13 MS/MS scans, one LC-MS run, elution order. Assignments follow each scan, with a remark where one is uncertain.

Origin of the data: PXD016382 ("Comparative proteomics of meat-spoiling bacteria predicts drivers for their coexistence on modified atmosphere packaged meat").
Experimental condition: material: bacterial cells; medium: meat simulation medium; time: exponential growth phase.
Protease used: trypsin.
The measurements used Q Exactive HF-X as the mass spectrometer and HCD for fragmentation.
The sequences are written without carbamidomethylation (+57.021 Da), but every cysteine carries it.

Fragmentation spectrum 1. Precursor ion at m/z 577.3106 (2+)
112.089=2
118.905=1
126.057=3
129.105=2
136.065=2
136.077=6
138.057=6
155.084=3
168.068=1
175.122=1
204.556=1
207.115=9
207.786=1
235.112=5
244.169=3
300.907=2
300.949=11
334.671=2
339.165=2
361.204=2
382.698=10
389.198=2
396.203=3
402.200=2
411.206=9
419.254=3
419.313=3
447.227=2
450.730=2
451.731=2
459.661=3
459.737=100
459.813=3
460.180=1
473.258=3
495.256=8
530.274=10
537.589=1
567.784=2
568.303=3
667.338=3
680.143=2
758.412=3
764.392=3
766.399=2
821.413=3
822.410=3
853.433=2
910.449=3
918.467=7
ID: (pyro)-QQRPATTSGPK
Chance of being right: 0.50
Precursor neutral mass: 1152.607 Da
Fragment ions:
244.169	y2
758.412	y8
396.203	b3
766.399	b7
853.433	b8
910.449	b9
129.105	y1-H2O
495.256	b10-H2O 2+
568.303	precursor-H2O 2+
112.089	Imm-R-NH3

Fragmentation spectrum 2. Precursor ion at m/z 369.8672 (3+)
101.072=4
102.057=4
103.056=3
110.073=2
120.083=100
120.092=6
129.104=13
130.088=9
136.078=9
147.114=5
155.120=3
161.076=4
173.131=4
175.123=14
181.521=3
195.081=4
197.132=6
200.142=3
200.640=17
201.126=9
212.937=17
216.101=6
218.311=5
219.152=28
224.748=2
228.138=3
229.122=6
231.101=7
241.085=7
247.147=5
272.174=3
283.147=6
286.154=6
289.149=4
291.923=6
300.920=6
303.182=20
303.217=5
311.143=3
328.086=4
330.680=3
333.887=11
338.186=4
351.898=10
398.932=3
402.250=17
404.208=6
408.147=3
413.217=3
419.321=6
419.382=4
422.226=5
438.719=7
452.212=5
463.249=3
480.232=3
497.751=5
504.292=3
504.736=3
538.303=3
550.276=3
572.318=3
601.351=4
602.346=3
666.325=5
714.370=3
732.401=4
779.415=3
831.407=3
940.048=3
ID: unknown
Precursor neutral mass: 1106.580 Da

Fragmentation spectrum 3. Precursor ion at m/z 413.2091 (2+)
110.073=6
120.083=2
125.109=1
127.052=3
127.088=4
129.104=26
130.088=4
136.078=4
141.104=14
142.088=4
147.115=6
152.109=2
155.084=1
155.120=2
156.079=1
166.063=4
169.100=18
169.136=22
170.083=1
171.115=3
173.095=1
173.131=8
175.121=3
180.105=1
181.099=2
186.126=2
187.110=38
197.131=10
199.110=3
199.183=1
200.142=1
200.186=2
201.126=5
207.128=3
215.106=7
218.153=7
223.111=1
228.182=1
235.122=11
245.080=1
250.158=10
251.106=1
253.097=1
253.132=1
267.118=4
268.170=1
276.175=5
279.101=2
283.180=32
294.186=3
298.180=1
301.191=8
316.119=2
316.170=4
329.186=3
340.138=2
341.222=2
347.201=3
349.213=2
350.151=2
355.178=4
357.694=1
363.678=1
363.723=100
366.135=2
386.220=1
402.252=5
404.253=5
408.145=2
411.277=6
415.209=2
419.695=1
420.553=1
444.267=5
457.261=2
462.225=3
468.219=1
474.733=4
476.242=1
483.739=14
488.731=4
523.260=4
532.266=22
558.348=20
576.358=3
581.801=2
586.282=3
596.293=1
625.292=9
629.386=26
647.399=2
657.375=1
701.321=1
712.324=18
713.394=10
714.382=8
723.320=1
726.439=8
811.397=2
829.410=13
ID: LSYDEAK
Chance of being right: 0.85
Calculated monoisotopic mass: 824.3916 Da
Source protein: DNA polymerase III PolC-type (polC, A0AAW8RE42)
Species: Carnobacterium divergens
Precursor neutral mass: 824.404 Da
Fragment ions:
147.115	y1
218.153	y2
347.201	y3
462.225	y4
625.292	y5
712.324	y6
201.126	b2
129.104	y1-H2O
130.088	y1-NH3
200.142	y2-H2O
329.186	y3-H2O
173.131	a2
136.078	Imm-Y

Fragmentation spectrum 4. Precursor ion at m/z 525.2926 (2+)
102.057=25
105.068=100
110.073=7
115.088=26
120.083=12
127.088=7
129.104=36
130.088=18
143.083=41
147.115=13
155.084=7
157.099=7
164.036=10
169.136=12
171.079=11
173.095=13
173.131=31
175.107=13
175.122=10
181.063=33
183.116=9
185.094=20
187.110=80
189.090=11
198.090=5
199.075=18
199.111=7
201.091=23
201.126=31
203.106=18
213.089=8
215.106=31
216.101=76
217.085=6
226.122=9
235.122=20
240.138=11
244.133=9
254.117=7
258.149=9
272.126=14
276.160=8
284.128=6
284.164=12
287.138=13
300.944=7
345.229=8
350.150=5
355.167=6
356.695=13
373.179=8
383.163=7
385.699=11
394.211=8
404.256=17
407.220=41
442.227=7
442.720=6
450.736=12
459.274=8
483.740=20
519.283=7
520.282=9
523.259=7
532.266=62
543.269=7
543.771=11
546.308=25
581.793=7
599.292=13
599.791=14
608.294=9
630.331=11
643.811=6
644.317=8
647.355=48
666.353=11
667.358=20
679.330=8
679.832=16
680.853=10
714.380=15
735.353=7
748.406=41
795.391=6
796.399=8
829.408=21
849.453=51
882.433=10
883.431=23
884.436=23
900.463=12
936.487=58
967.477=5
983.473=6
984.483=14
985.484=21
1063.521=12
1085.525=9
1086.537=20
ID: ISTTTSNGLR
Chance of being right: 0.99
Calculated monoisotopic mass: 1048.5513 Da
Source protein: Cysteine desulfurase (CKN69_11450, A0A2R8A114)
Species: Carnobacterium divergens
Precursor neutral mass: 1048.571 Da
Fragment ions:
175.122	y1
345.229	y3
459.274	y4
546.308	y5
647.355	y6
748.406	y7
849.453	y8
936.487	y9
201.126	b2
630.331	y6-NH3
183.116	b2-H2O
284.164	b3-H2O
173.131	a2
Likely interfering peptide: SQAAETTSEFDKEK (3+, m/z 524.25): y1 147.115, b2 216.101, y2 276.160, b3 287.138, y3 404.256, y4 519.283, y5 666.353, y7 882.433

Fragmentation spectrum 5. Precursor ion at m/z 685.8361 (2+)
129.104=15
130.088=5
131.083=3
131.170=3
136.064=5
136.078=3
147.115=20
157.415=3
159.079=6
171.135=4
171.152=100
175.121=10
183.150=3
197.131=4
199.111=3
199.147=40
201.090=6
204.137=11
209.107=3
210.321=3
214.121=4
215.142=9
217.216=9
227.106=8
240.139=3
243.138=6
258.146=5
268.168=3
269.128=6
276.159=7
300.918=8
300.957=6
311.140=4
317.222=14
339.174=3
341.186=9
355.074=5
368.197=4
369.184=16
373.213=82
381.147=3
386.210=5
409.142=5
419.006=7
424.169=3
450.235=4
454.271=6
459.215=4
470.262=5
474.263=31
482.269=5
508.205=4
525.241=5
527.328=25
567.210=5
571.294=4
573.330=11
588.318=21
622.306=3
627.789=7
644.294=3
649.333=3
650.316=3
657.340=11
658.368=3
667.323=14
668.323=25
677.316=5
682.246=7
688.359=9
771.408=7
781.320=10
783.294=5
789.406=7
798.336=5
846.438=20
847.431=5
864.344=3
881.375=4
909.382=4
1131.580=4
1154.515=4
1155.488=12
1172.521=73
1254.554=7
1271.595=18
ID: no peptide assigned
Precursor neutral mass: 1369.658 Da

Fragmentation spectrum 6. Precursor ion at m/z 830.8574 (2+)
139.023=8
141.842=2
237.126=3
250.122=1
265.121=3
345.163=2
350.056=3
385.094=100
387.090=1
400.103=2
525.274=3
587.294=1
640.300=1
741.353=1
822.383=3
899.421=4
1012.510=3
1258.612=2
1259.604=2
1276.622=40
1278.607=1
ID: not identified
Precursor neutral mass: 1659.700 Da

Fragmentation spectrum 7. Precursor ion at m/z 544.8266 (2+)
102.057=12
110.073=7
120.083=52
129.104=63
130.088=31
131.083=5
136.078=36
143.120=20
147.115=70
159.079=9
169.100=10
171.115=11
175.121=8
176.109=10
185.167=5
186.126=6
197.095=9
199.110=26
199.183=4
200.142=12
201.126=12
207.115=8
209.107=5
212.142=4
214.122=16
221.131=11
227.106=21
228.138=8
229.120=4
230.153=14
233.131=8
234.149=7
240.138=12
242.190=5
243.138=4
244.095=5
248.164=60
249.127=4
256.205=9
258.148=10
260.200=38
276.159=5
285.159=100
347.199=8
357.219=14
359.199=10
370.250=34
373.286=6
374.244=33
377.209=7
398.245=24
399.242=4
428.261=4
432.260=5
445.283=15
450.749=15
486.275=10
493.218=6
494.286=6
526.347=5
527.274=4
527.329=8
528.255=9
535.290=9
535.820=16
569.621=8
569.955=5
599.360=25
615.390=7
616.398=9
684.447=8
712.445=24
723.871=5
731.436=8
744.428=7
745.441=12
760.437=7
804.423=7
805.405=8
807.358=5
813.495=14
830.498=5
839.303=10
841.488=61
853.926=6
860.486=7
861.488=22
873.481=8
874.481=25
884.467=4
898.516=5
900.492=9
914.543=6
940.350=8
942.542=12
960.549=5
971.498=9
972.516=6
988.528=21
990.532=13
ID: RISEILETK
Chance of being right: 0.90
Calculated monoisotopic mass: 1087.6237 Da
Source protein: ABC transporter ATP-binding protein/permease (MX635_11705, A0AAW8RHD1)
Species: Carnobacterium divergens
Precursor neutral mass: 1087.639 Da
Fragment ions:
147.115	y1
248.164	y2
377.209	y3
486.275	b4
599.360	b5
712.445	b6
841.488	b7
942.542	b8
129.104	y1-H2O
130.088	y1-NH3
230.153	y2-H2O
359.199	y3-H2O
684.447	a6
813.495	a7
914.543	a8
535.820	precursor-H2O 2+
102.057	Imm-E

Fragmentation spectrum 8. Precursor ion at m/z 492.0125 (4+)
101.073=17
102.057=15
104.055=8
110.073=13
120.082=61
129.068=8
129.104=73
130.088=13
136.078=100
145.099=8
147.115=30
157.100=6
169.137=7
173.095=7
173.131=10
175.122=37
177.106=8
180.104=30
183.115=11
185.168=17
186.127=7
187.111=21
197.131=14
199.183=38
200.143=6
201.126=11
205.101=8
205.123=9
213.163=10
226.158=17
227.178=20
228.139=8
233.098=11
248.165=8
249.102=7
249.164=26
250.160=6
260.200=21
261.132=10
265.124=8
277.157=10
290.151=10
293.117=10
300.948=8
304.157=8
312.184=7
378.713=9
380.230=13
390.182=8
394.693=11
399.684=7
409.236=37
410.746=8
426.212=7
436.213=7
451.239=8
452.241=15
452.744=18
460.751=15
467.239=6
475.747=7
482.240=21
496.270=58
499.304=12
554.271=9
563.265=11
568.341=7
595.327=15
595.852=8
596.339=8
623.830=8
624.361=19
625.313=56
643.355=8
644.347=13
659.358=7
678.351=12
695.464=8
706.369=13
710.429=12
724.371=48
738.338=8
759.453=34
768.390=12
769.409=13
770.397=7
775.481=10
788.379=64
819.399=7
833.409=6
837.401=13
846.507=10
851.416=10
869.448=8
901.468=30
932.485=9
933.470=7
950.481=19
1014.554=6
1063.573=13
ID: not identified
Precursor neutral mass: 1964.021 Da

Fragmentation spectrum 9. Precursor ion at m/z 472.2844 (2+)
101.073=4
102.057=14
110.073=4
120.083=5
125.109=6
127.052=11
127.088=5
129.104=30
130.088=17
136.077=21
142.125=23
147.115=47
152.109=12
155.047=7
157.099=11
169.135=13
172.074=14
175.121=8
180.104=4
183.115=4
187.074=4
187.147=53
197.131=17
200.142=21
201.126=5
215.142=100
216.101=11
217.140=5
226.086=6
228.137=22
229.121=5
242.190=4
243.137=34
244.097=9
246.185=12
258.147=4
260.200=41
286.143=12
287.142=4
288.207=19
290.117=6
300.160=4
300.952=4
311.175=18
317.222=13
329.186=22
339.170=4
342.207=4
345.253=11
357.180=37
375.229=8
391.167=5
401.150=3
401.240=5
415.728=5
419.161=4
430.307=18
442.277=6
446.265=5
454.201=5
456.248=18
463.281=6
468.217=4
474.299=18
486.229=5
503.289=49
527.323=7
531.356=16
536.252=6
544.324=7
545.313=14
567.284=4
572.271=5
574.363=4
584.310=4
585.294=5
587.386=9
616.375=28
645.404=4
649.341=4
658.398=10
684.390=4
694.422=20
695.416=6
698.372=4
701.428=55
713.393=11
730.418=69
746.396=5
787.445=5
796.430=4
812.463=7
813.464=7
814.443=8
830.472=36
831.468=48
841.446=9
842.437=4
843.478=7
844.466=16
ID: LENIEVVK
Chance of being right: 0.75
Alternatives: LENVEVIK - 0.25
More than one sequence is compatible with the scan.
Precursor neutral mass: 942.554 Da
Fragment ions, taking the likeliest candidate:
147.115	y1
246.185	y2
345.253	y3
474.299	y4
587.386	y5
701.428	y6
830.472	y7
243.137	b2
357.180	b3
129.104	y1-H2O
130.088	y1-NH3
812.463	y7-H2O
339.170	b3-H2O
215.142	a2
329.186	a3
463.281	precursor-H2O 2+
342.207	int. IEV
456.248	int. NIEV
486.229	int. ENIE
102.057	Imm-E
813.464	y7-H2O iso1

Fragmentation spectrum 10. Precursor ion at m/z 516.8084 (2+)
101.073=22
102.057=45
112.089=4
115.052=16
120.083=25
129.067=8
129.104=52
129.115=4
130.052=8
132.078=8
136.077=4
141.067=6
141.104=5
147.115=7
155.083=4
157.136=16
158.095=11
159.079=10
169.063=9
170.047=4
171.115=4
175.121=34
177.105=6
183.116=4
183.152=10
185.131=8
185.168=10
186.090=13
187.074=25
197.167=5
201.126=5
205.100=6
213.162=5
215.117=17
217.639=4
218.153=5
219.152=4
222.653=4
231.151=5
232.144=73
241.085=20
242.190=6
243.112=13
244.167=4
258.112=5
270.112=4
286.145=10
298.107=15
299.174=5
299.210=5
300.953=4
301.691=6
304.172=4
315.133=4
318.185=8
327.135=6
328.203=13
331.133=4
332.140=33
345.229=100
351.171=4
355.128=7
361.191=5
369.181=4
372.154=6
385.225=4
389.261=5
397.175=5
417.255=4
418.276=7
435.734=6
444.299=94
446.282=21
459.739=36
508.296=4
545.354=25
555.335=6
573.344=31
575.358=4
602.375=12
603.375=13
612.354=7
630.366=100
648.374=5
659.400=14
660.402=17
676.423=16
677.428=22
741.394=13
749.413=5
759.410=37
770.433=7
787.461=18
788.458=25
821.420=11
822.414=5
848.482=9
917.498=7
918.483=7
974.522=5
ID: no confident match
Precursor neutral mass: 1031.602 Da

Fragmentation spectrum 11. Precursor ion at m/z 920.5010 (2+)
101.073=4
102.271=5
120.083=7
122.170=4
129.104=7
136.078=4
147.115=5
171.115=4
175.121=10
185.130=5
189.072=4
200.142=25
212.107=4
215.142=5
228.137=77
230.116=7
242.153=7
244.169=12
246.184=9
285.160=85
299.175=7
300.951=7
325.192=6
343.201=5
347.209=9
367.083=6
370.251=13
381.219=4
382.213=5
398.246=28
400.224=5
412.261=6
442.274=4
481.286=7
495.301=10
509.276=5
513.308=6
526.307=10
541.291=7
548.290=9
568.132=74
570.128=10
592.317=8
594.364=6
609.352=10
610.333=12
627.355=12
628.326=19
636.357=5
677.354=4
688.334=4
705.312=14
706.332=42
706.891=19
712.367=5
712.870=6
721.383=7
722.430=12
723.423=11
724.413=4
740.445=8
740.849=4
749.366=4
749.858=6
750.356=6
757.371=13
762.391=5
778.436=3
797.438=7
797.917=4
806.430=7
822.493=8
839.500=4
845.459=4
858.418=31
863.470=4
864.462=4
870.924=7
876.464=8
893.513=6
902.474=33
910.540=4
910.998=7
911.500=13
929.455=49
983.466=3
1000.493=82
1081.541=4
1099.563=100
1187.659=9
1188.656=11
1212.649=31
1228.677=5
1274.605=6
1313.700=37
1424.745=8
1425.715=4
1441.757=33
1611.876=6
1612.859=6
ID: no reliable match
Precursor neutral mass: 1838.987 Da

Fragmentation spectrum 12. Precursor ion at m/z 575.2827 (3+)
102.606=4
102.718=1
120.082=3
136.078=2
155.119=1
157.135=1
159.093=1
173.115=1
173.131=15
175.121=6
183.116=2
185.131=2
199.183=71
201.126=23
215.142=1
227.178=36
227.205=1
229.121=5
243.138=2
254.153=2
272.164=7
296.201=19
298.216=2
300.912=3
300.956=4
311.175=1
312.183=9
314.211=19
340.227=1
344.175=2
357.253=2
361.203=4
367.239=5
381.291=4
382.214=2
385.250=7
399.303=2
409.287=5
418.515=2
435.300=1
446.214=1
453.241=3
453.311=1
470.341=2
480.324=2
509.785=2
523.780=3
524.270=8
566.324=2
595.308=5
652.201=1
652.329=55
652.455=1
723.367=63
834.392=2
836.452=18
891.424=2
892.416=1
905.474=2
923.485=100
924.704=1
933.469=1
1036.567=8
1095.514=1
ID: unidentified
Precursor neutral mass: 1722.826 Da

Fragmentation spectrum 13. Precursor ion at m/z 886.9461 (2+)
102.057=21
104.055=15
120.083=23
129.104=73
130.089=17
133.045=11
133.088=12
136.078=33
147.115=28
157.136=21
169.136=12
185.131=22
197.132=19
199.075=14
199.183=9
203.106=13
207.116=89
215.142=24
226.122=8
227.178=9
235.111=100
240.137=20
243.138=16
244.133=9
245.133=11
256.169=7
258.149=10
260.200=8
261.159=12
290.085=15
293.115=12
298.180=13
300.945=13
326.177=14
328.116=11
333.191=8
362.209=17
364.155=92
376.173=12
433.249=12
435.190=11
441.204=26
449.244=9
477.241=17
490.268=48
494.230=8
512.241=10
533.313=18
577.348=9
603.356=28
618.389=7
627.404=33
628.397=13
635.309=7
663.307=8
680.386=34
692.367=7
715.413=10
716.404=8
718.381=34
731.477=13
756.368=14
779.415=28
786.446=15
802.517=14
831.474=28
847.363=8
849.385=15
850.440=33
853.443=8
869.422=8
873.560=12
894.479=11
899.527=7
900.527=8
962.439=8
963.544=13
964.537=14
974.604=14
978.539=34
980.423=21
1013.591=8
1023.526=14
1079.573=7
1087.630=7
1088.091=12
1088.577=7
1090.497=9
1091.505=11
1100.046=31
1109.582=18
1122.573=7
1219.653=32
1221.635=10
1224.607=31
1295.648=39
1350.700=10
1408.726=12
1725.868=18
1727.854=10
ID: unidentified
Precursor neutral mass: 1771.878 Da